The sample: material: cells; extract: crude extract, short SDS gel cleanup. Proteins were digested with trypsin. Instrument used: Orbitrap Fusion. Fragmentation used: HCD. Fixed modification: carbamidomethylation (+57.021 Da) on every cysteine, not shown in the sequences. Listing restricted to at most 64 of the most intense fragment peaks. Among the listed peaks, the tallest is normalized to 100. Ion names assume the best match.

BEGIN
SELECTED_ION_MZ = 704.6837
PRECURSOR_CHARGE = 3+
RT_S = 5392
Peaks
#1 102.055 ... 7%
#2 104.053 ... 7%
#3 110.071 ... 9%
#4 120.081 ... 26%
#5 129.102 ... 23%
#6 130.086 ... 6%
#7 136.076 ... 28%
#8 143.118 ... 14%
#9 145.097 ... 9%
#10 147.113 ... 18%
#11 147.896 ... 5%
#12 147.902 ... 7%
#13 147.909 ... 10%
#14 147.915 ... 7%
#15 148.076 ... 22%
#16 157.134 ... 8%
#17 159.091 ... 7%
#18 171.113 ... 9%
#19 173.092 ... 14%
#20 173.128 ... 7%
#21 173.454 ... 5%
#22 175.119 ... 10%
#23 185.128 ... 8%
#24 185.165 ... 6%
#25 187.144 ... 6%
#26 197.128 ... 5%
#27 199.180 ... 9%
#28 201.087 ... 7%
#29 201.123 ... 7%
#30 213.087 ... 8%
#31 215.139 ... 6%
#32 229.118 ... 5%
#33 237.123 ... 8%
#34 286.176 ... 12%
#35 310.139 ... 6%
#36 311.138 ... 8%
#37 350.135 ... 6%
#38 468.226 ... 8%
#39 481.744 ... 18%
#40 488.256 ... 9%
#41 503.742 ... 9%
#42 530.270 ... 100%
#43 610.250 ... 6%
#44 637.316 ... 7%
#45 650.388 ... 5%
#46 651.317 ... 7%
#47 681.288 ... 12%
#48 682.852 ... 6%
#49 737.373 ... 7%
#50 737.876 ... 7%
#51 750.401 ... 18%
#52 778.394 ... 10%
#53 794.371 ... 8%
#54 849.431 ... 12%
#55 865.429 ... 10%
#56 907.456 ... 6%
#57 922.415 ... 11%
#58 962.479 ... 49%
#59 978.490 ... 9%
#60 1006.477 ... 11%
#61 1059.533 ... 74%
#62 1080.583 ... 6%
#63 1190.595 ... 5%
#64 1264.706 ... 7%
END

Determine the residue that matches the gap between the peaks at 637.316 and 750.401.
Observed difference: 113.085. Matching residue: leucine or isoleucine (L/I). Residue mass: 113.084.

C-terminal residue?
The residue is arginine (R).

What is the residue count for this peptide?
Peptide length = 19 residues.

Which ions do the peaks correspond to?
175.119: y_1+ +R | 637.316: y_5+ | 750.401: y_6+ +L | 865.429: y_7+ +D | 962.479: y_8+ +P | 481.744: y_8++ | 1059.533: y_9+ +P | 530.270: y_9++ | 173.092: b_2+ +TA | 286.176: b_3+ +L | 488.256: b_5+ +MA | 651.317: b_6+ +Y | 922.415: b_9-H2O+ | 145.097: a_2+ | 157.134: internal-AL-CO | 173.128: internal-LS-CO | 185.128: internal-AL | 187.144: internal-TL-CO | 197.128: internal-TL-H2O | 201.123: internal-LS | 213.087: internal-PD | 215.139: internal-TL | 229.118: internal-DL | 310.139: internal-PPD | 104.053: imm(M) | 136.076: imm(Y)

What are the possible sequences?
TALMAYMGTLPPDLSMMIR (99%)